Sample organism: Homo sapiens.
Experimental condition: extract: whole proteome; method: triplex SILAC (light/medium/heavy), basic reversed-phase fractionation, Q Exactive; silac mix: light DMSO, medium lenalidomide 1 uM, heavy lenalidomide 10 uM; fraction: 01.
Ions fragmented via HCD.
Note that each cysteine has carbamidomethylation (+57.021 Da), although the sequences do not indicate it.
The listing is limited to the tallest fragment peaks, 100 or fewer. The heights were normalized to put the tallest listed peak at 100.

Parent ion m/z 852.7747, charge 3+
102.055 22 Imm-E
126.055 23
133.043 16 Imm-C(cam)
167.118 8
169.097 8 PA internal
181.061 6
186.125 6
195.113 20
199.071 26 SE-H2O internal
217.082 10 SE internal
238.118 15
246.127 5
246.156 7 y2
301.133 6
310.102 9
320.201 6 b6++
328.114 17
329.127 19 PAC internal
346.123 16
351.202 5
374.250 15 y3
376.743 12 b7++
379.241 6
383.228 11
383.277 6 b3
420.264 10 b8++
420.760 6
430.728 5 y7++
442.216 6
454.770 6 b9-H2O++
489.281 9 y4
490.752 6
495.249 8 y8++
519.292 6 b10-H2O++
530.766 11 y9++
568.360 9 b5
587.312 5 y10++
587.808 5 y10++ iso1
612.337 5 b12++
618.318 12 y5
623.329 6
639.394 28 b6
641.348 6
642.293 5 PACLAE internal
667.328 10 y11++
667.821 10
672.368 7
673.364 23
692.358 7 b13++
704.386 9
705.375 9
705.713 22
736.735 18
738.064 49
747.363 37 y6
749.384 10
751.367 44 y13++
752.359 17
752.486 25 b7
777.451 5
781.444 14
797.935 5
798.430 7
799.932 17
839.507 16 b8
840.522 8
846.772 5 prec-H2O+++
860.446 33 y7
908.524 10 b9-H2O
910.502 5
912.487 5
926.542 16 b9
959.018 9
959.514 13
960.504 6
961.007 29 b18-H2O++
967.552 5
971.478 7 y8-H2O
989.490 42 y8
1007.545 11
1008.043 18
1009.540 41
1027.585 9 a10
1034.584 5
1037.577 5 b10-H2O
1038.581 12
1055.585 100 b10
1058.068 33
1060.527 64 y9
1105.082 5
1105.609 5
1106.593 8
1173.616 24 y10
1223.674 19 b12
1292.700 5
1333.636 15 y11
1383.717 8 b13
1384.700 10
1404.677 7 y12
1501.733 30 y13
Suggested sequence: RIIANALSSEPACLAEIEEDKAR [very high, 99%]
Modified residues: only the fixed ones
Mass error: +0.4 ppm
Backbone bonds with an ion: 18 of 22